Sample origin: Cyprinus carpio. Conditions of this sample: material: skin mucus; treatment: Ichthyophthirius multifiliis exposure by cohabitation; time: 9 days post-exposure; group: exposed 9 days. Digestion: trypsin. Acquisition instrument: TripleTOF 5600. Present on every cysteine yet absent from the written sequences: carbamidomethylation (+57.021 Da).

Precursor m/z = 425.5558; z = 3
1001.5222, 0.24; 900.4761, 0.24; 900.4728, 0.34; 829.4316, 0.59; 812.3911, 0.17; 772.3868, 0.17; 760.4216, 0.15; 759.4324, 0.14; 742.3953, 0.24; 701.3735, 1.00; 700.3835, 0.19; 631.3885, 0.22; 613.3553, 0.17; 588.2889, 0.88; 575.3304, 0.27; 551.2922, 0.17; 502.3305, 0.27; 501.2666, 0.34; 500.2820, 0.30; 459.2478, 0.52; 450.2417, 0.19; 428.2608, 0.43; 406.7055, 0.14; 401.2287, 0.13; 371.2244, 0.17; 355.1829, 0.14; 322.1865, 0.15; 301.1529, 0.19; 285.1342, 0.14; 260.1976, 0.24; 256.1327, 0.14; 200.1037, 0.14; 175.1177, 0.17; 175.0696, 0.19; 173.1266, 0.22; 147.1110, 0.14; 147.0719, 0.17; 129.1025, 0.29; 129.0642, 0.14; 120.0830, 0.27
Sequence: SSVTAQIEHFR - 99%
PTMs: none | Molecular formula: C55H87N17O18 | Calculated monoisotopic mass: 1273.6415 Da | Precursor mass error: +3.2 ppm | Intensity explained: 54% | Bond coverage: 9 of 10 | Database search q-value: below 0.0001 | Neutral mass: 1273.646 Da | Order not shown by the fragments: none
Peak labels:
701.3735  y5
588.2889  y4
829.4316  y6
459.2478  y3
501.2666  y8²⁺
900.4728  y7
120.0830  Imm-F
1001.5222  y8
175.0696  b2
301.1529  int TAQ
175.1177  y1
812.3911  y6-NH3
322.1865  y2
406.7055  y6-NH3²⁺
200.1037  int AQ
256.1327  b3-H2O
285.1342  int HF